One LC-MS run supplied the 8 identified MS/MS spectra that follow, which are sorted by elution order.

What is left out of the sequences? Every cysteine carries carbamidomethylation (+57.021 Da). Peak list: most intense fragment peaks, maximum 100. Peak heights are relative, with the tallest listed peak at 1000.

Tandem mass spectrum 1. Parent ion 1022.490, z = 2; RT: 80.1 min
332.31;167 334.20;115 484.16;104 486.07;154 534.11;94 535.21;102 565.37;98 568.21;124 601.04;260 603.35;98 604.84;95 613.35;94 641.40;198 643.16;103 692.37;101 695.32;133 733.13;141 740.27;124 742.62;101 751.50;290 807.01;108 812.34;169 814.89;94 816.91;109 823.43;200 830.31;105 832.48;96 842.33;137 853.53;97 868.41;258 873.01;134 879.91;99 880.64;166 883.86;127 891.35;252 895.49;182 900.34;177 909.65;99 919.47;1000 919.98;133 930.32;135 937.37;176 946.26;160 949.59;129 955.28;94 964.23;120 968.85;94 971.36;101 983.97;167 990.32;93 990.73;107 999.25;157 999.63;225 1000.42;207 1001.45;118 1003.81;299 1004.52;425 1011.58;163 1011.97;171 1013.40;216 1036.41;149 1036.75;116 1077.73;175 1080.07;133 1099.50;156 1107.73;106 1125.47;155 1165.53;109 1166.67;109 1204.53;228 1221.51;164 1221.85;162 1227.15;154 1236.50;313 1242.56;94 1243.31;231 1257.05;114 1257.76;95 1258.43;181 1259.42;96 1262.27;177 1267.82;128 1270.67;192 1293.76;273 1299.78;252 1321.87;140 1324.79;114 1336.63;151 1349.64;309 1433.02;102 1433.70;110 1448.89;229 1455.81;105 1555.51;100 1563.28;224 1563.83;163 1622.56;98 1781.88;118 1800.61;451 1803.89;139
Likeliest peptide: YVAFDVQGSSAPVQTTSMR - 0.99
Matched peaks:
| m/z | ion |
|---|---|
| 919.47 | y8 |
| 1349.64 | y13 |
| 1204.53 | b12-H2O or y12-NH3 |
| 1013.40 | precursor-H2O^2 |
| 823.43 | b7 |
| 1221.51 | y12 |
| 1563.83 | y15 |
| 1125.47 | b11 |
| 1036.41 | b10-H2O |
| 695.32 | b6 |
| 568.21 | a5 |
| 1781.88 | y17 |
| 334.20 | b3 |

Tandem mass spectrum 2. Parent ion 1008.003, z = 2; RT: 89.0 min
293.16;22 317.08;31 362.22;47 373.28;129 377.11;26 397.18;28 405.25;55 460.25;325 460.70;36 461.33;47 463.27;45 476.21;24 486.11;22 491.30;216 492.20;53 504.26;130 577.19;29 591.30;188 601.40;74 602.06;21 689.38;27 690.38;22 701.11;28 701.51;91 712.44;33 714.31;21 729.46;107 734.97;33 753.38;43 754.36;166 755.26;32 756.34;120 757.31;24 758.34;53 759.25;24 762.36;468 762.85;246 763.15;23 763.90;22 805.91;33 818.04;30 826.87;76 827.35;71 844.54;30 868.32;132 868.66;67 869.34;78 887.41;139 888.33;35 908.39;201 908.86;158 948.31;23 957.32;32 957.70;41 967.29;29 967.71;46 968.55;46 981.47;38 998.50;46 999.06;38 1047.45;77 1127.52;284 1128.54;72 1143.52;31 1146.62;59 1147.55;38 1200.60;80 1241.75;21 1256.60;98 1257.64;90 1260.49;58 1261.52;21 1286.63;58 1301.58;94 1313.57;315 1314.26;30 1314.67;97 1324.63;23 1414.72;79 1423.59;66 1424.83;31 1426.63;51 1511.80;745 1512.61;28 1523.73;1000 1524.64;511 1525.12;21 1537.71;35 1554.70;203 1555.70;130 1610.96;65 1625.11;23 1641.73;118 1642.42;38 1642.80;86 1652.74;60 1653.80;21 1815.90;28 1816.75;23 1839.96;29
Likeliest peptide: SPGYVPLTGGELDQPLSER - 0.95
Matched peaks:
| m/z | ion |
|---|---|
| 1511.80 | y14 |
| 887.41 | y16^2 |
| 504.26 | y4 or b5 |
| 373.28 | y3-H2O |
| 756.34 | y14^2 |
| 729.46 | y6 |
| 1301.58 | y12 |
| 1200.60 | y11 |
| 827.35 | y7-NH3 |
| 1610.96 | y15 |
| 1286.63 | b13 |
| 405.25 | b4 |
| 999.06 | precursor-H2O^2 |
| 712.44 | y6-NH3 |
| 805.91 | y15^2 |
| 1143.52 | y10 |
| 1512.61 | y14 isotope |
| 377.11 | a4 |
| 476.21 | a5 |
| 714.31 | b7 |

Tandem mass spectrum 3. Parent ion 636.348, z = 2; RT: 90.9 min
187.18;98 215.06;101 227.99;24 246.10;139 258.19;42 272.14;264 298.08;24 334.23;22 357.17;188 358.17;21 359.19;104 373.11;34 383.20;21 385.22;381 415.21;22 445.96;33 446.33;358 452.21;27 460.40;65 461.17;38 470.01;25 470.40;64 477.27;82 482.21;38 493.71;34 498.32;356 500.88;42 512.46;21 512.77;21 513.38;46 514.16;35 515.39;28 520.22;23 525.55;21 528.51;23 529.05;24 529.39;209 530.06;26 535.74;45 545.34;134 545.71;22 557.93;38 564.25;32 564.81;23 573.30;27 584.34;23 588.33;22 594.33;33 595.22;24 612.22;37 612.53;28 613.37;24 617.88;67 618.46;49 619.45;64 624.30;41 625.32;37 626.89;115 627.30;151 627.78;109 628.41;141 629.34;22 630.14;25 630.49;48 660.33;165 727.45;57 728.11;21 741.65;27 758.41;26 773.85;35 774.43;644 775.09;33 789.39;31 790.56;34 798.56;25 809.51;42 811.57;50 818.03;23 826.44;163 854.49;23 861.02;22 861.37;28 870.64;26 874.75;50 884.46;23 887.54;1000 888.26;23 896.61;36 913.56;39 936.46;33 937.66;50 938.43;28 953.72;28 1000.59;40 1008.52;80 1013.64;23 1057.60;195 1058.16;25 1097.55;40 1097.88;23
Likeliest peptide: DVGLLNDVSIAR - 0.99
Matched peaks:
| m/z | ion |
|---|---|
| 887.54 | y8 |
| 774.43 | y7 |
| 385.22 | b4 |
| 446.33 | y4 |
| 498.32 | b5 |
| 272.14 | b3 |
| 529.39 | y10^2 |
| 1057.60 | y10 |
| 357.17 | a4 |
| 660.33 | y6 |
| 826.44 | b8 |
| 627.30 | precursor-H2O^2 |
| 246.10 | y2 |
| 545.34 | y5 |
| 359.19 | y3 |
| 215.06 | b2 |
| 187.18 | a2 |
| 1008.52 | b10-H2O |
| 470.40 | a5 |
| 727.45 | b7 |
| 1097.55 | b11 |
| 1000.59 | y9 |
| 913.56 | b9 |
| 594.33 | b6-H2O |

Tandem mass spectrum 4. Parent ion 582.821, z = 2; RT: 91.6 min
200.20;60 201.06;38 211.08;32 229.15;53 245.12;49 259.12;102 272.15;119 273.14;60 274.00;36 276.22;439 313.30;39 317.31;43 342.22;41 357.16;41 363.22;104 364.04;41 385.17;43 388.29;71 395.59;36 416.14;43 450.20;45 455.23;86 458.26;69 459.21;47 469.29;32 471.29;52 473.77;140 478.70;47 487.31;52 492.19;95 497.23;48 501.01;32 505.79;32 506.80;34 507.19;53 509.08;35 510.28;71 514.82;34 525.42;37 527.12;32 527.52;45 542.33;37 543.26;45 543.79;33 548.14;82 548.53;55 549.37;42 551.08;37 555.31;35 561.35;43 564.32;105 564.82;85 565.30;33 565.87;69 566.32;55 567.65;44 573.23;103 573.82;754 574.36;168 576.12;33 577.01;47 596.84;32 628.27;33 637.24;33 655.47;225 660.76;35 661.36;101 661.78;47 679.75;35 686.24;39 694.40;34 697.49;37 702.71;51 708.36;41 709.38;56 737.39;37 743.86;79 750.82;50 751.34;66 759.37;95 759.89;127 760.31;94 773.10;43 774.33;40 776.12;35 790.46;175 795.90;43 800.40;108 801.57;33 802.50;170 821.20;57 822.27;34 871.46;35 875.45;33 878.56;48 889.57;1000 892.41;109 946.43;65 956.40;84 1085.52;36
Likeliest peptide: FQSFPAGLLGK - 0.98
Matched peaks:
| m/z | ion |
|---|---|
| 889.57 | y9 |
| 573.82 | precursor-H2O^2 |
| 276.22 | b2 |
| 655.47 | y7 |
| 802.50 | y8 |
| 363.22 | b3 |
| 259.12 | b2-NH3 |
| 661.36 | b6-NH3 |
| 492.19 | b4-H2O |
| 510.28 | b4 |
| 487.31 | y5 |
| 317.31 | y3 |

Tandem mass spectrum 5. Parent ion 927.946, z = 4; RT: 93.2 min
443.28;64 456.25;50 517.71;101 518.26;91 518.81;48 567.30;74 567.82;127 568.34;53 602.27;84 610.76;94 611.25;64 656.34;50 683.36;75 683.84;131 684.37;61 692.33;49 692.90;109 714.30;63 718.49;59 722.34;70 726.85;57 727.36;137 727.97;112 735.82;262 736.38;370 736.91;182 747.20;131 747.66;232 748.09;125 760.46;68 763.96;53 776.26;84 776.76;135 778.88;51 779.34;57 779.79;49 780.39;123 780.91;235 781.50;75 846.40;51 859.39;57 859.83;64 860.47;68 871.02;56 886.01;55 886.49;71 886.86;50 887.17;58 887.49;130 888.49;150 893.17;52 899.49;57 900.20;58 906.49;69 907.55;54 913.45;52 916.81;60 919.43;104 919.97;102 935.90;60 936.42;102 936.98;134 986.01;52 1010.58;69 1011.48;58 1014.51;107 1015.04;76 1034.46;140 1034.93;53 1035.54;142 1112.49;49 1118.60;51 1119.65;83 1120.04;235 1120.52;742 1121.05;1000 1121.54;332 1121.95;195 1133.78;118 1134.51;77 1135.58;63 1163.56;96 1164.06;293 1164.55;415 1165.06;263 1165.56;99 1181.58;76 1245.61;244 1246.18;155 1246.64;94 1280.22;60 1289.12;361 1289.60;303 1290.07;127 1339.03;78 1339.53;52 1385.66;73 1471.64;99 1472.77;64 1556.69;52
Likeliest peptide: QRPVYDGAFVSYSPDGVTDVPLEVHGTYTDGAPAK - 0.90
Matched peaks:
| m/z | ion |
|---|---|
| 1120.52 | y22^2 |
| 1164.55 | b33^3 |
| 1164.06 | y23^2 |
| 735.82 | b13^2 |
| 1034.46 | b9 |
| 747.20 | y22^3 |
| 887.49 | b8 |
| 919.97 | b17^2 |
| 936.42 | y18^2 |
| 517.71 | b9^2 |
| 610.76 | b11^2 |
| 776.26 | y23^3 |
| 443.28 | y5 |

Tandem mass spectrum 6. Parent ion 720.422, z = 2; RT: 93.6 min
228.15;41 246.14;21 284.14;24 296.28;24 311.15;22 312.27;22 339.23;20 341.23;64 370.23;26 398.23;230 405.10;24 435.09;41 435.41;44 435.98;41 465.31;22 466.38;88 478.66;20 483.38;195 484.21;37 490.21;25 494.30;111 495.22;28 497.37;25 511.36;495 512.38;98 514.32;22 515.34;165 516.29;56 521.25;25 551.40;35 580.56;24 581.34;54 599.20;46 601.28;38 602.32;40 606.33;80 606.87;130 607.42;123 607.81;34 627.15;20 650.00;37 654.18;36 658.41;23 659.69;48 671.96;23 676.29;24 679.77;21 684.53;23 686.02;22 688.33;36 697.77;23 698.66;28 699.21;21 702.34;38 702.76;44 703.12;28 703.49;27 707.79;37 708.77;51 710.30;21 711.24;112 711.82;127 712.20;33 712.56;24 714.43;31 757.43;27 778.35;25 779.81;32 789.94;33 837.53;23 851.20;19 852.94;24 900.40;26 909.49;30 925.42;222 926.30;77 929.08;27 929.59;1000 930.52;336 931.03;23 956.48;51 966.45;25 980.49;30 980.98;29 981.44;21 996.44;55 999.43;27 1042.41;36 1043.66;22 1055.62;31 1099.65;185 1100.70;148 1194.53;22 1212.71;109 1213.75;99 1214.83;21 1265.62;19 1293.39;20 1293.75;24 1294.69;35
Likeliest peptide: NIIGIPLTQTELK - 0.98
Matched peaks:
| m/z | ion |
|---|---|
| 929.59 | y8 |
| 511.36 | b5 |
| 930.52 | y8 isotope |
| 398.23 | b4 |
| 483.38 | a5 |
| 1099.65 | y10 |
| 1100.70 | y10 isotope |
| 606.87 | y11^2 |
| 711.24 | precursor-H2O^2 |
| 494.30 | b5-NH3 |
| 1212.71 | y11 |
| 1213.75 | y11 isotope |
| 512.38 | b5 isotope |
| 341.23 | b3 |
| 228.15 | b2 |
| 702.34 | y6-NH3 |
| 601.28 | y5-NH3 |
| 495.22 | b5-NH3 isotope |
| 370.23 | a4 |
| 490.21 | y4 |
| 1293.75 | b12 |

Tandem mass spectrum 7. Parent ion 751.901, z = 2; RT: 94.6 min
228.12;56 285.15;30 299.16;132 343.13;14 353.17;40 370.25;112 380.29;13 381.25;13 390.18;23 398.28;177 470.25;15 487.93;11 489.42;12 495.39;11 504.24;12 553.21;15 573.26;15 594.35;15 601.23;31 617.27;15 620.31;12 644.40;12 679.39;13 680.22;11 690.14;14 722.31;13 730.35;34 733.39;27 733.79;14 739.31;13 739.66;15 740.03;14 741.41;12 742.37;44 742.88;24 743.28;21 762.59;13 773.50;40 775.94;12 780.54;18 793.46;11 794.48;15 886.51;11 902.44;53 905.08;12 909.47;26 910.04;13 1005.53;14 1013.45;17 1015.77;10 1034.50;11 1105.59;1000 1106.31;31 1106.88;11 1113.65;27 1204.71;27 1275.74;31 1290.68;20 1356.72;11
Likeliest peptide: LNAVPVFCIVNEK - 0.99
Matched peaks:
| m/z | ion |
|---|---|
| 1105.59 | y9 |
| 398.28 | b4 |
| 299.16 | b3 |
| 370.25 | a4 |
| 228.12 | b2 |
| 1275.74 | y11 |
| 1204.71 | y10 |
| 1113.65 | b10 |
| 909.47 | y7 |
| 742.88 | precursor-H2O^2 |
| 390.18 | y3 |

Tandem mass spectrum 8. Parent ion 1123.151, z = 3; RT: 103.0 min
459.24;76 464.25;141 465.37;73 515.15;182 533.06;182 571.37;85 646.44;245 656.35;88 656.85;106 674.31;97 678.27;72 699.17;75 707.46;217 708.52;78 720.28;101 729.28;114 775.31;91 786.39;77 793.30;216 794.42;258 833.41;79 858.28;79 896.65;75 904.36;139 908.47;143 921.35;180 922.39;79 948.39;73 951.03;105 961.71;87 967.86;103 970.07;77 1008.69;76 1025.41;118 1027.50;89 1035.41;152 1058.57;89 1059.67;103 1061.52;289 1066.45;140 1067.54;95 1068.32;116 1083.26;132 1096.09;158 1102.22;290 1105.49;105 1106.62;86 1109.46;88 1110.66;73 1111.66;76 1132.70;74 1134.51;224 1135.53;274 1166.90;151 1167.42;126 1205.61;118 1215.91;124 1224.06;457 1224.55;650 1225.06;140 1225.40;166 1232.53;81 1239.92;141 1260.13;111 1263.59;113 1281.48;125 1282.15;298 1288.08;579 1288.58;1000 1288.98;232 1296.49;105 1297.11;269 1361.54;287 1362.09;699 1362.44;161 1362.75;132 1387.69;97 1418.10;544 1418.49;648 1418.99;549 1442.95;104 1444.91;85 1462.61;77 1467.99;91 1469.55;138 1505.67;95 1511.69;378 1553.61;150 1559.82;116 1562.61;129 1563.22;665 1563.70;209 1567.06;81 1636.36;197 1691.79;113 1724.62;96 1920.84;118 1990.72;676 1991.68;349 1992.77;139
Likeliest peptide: ADCSVLM[Oxidation]GANVANDMASDAFCETTIGYKDPK - 0.90
Matched peaks:
| m/z | ion |
|---|---|
| 1362.09 | y25^2 |
| 1418.49 | y26^2 |
| 1288.08 | y24^2 |
| 1224.06 | y22^2 or b23^2 |
| 1061.52 | y29^3 |
| 646.44 | b6 |
| 1134.51 | b11 |
| 707.46 | y6 |
| 793.30 | b7 |
| 515.15 | b5-H2O |
| 533.06 | b5 |
| 921.35 | b9 or y8 |
| 1035.41 | b10 |
| 1562.61 | b29^2 |
| 1167.42 | y21^2 |
| 1205.61 | b12 |
| 1025.41 | y18^2 |
| 967.86 | y17^2 |
| 775.31 | b7-H2O |
| 1467.99 | y27^2 |
| 656.35 | y11^2 |
| 708.52 | y6 isotope |

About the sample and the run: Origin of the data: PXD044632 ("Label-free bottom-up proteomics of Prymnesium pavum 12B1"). Sample from Prymnesium parvum. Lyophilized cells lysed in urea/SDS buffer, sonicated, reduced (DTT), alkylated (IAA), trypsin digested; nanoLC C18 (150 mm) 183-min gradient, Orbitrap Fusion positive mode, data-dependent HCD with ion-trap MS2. Conditions of this sample: strain: 12B1; material: lyophilized cell pellet; extract: tryptic peptides (urea/SDS lysate). The proteins underwent trypsin digestion. Recorded with CID fragmentation (instrument: Orbitrap Fusion). Fragment tolerance: 0.5 m/z.